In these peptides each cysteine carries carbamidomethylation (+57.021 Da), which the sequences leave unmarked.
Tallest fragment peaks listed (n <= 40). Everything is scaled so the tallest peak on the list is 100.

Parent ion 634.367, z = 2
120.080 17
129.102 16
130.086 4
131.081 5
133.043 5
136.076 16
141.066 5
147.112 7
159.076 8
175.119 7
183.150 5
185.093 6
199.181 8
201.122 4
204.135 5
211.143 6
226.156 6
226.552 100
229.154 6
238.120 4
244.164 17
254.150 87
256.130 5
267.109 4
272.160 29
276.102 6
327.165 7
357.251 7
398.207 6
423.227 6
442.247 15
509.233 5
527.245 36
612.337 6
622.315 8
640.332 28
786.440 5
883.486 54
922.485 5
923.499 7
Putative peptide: GTLIPSAAAEIPK
Assignment confidence: 99%
Molecular formula: C57H98N14O18; Source protein: ABC transporter substrate-binding protein (CBS1_04840, A0ABX5QRL8); Residues: 64-76; Protein's organism: Fervidobacterium changbaicum; Neutral mass: 1266.719 Da
Labelled peaks: b3-H2O = 254.150, y9 = 883.486, PSAAAE internal = 527.245, b3 = 272.160, y2 = 244.164, y1-H2O = 129.102, y9^2+ = 442.247, b2 = 159.076, y3 = 357.251, y1 = 147.112, PSAA internal = 327.165, y2-H2O = 226.156, IP internal = 211.143, PS internal = 185.093, a2 = 131.081, IP-CO internal = 183.150, PSA internal = 256.130, y8 = 786.440, b2-H2O = 141.066, PSA-H2O internal = 238.120, y1-NH3 = 130.086

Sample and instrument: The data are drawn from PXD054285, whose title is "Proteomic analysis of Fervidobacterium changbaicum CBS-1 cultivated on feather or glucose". Sample organism: Fervidobacterium changbaicum. The sample: strain: CBS-1; genome: CP026721. The enzyme used for digestion was trypsin. Instrument = Orbitrap Exploris 480.